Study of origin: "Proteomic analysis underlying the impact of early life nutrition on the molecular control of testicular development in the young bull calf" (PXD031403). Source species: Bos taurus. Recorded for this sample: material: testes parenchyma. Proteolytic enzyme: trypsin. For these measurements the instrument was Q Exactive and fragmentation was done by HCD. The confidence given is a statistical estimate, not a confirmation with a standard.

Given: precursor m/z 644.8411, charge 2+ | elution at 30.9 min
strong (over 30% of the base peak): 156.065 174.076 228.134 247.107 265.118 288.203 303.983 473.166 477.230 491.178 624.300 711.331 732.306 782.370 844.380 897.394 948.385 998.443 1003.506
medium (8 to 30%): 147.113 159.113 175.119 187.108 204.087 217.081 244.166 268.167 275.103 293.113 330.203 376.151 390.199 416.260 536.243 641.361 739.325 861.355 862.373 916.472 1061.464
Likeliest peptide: VSVSSSTPNSPVK - 0.90
Molecular formula: C54H93N15O21; Monoisotopic mass: 1287.6670 Da; Share of listed intensity explained: 11%; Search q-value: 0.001; Protein match: Tetratricopeptide repeat protein 28 (TTC28, A0AAA9TK30); Location: 2108-2120; Species: Bos taurus; Order not shown by the fragments: V1-S2, S5-T7, P8-V12
Peak identities: 147.113 is y1; 159.113 is a2; 187.108 is b2; 268.167 is b3-18; 641.361 is y6; 916.472 is y9; 1003.506 is y10
Likely also present: INISEGNC[+57.0215]PER, charge 2, m/z 644.80; its peaks: 175.119 is y1; 228.134 is b2; 732.306 is y6; 861.355 is y7; 948.385 is y8; 1061.464 is y9